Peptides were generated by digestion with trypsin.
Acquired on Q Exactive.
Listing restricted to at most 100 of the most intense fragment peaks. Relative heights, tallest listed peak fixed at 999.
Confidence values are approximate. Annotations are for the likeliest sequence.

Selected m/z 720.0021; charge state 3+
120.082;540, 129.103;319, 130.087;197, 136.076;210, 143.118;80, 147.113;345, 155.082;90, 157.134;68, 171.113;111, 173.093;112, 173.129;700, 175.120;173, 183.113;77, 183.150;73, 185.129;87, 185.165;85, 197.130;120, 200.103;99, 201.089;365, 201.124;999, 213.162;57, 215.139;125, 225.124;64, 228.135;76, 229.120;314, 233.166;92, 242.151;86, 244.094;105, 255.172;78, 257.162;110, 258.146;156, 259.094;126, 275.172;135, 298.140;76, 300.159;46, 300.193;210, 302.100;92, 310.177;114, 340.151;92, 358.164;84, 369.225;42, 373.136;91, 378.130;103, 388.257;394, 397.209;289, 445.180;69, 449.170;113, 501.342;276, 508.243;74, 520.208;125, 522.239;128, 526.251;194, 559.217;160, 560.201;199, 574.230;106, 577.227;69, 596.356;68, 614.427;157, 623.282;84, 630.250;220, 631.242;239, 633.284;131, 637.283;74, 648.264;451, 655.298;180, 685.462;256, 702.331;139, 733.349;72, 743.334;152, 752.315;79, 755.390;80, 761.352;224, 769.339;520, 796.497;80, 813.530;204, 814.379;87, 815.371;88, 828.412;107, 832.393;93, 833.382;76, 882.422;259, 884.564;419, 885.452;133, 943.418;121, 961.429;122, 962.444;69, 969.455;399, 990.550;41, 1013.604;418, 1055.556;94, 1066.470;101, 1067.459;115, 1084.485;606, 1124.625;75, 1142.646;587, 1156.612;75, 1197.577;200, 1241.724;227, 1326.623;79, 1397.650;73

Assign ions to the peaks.
  147.113 y_1 +K
  310.177 y_2 +Y
  397.209 y_3 +S
  526.251 y_4 +E
  655.298 y_5 +E
  769.339 y_6 +N
  882.422 y_7 +L
  969.455 y_8 +S
  1084.485 y_9 +D
  1197.577 y_10 +L
  1326.623 y_11 +E
  1397.650 y_12 +A
  200.103 b_2 +QA
  577.227 b_5 +FDD
  648.264 b_6 +A
  761.352 b_7 +I
  832.393 b_8 +A
  961.429 b_9 +E
  129.103 y_1-H2O
  130.087 y_1-NH3
  508.243 y_4-H2O
  637.283 y_5-H2O
  752.315 y_6-NH3
  1066.470 y_9-H2O
  1067.459 y_9-NH3
  559.217 b_5-H2O
  560.201 b_5-NH3
  630.250 b_6-H2O
  631.242 b_6-NH3
  743.334 b_7-H2O
  814.379 b_8-H2O
  943.418 b_9-H2O
  733.349 a_7
  157.134 int AI-CO
  173.093 int AE-CO
  173.129 int SL-CO
  183.113 int SL-H2O
  185.129 int AI
  201.089 int AE
  201.124 int SL
  228.135 int LN
  229.120 int LD
  244.094 int NE
  259.094 int EE
  300.159 int DAI
  302.100 int DDA
  340.151 int ELD-H2O
  358.164 int ELD
  373.136 int NEE
  378.130 int FDD
  449.170 int AFDD
  120.082 immonium F
  136.076 immonium Y

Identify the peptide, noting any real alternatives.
{"QAFDDAIAELDSLNEESYK": "99%"}

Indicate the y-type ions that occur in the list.
y1, y2, y3, y4, y5, y6, y7, y8, y9, y10, y11 and y12.

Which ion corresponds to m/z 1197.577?
m/z 1197.577 is labelled y_10, which refers to the last 10 residues (LDSLNEESYK), charge 1+.

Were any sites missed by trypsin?
No missed cleavages.

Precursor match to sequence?
With a calculated m/z of 719.9989, the error comes to +4.4 ppm.